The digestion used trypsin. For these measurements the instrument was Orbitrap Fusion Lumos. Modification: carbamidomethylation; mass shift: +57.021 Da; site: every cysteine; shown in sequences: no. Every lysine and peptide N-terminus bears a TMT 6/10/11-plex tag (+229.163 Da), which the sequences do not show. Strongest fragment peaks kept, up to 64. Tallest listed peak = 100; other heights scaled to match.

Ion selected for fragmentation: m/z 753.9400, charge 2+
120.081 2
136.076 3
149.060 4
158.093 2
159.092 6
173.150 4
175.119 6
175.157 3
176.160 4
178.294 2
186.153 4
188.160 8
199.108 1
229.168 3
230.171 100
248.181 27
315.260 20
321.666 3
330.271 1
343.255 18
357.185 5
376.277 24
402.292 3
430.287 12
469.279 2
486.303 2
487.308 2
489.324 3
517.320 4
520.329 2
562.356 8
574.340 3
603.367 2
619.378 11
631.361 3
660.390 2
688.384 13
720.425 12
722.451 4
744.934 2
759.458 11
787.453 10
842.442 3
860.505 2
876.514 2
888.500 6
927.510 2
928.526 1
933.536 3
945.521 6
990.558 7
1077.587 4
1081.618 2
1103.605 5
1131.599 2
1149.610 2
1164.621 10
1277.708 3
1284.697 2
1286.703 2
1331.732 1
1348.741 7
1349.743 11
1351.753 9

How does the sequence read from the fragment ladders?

With m/z 753.9400 and charge 2+, the precursor has a neutral mass of 1505.865 Da.

y series, read from the C-terminus, starting from water plus a proton (19.018):
y1 376.277: +357.259 = K(+229.16)
y2 562.356: +186.079 = W
y3 619.378: +57.022 = G
y4 720.425: +101.047 = T
y? 876.514: +156.089 = a mass that would fit R, or G + V
y? 933.536: +57.022 = G
y? 990.558: +57.022 = G
y? 1077.587: +87.029 = S
y? 1164.621: +87.034 = S
Mass difference, last y ion to MH+: 342.25 = L/I with the terminal +229.16

b series, read from the N-terminus, beginning at a proton (1.007):
b1 343.255: +342.248 = L/I with the terminal +229.16
b2 430.287: +87.032 = S
b3 517.320: +87.033 = S
b4 574.340: +57.020 = G
b5 631.361: +57.021 = G
b6 688.384: +57.023 = G
b7 787.453: +99.069 = V
b8 888.500: +101.047 = T
b9 945.521: +57.021 = G
b10 1131.599: +186.078 = W
From the end of the b ladder to the whole peptide (MH+, less water): 357.26 = K(+229.16)

The spectrum is assigned to ISSGGGVTGWK, calculated mass 1505.861 Da. The mass differences alone cannot distinguish L from I.

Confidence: 0.99
Ion assignments:
159.092  W immonium
230.171  whole tag
315.260  a1
343.255  b1
376.277  y1
402.292  a2
430.287  b2
489.324  a3
517.320  b3
562.356  y2
574.340  b4
603.367  a5
619.378  y3
631.361  b5
660.390  a6
688.384  b6
720.425  y4
744.934  p-H2O^2
759.458  a7
787.453  b7
860.505  a8
876.514  y6
888.500  b8
927.510  b9-H2O
933.536  y7
945.521  b9
990.558  y8
1077.587  y9
1103.605  a10
1131.599  b10
1164.621  y10